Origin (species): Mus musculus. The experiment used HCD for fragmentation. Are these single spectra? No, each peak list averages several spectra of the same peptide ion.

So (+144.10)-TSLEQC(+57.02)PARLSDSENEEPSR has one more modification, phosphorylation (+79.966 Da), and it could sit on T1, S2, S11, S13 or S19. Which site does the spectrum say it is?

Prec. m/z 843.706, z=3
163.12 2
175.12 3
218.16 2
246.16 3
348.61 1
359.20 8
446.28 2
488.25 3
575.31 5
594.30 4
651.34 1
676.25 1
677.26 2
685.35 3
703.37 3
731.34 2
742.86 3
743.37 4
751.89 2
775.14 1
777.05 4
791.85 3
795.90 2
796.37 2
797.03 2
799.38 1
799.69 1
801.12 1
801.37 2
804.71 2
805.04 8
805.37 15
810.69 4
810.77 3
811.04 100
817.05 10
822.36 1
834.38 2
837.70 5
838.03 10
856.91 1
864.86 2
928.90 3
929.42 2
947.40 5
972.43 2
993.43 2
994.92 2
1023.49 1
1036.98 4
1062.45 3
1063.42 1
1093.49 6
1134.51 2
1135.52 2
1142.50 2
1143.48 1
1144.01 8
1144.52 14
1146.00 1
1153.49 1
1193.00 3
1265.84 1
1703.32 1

Compatible with b(12)²⁺ at 791.85, y(8) at 947.40 and y(9) at 1062.45: S11. Not compatible: S13. Agreement with y(3) at 359.20, y(4) at 488.25 and y(8) at 947.40 is found for S11 but not for S19. On the basis of b(4) at 575.31, b(9)²⁺ at 594.30 and b(5) at 703.37, the site that fits is S11, not S2. Position of the modification: S11. Written out: (+144.10)-TSLEQC(+57.02)PARLS(+79.97)DSENEEPSR.

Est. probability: 0.99
Fragment matches: 175.12 -> y(1); 218.16 -> a(1); 246.16 -> b(1); 359.20 -> y(3); 446.28 -> b(3); 488.25 -> y(4); 575.31 -> b(4); 594.30 -> b(9)²⁺; 685.35 -> b(5)-H2O; 703.37 -> b(5); 731.34 -> y(6); 742.86 -> b(12)-H3PO4²⁺; 743.37 -> b(12)-H3PO4²⁺ isotope; 791.85 -> b(12)²⁺; 811.04 -> parent-H3PO4³⁺; 837.70 -> parent-H2O³⁺; 838.03 -> parent-NH3³⁺; 864.86 -> y(15)-H3PO4²⁺; 928.90 -> y(16)-H3PO4²⁺; 929.42 -> y(8)-H2O; 947.40 -> y(8); 972.43 -> b(16)-H3PO4²⁺; 993.43 -> y(17)-H3PO4²⁺; 1036.98 -> b(17)-H3PO4²⁺; 1062.45 -> y(9); 1093.49 -> y(19)-H3PO4²⁺; 1134.51 -> b(18)²⁺; 1142.50 -> y(19)²⁺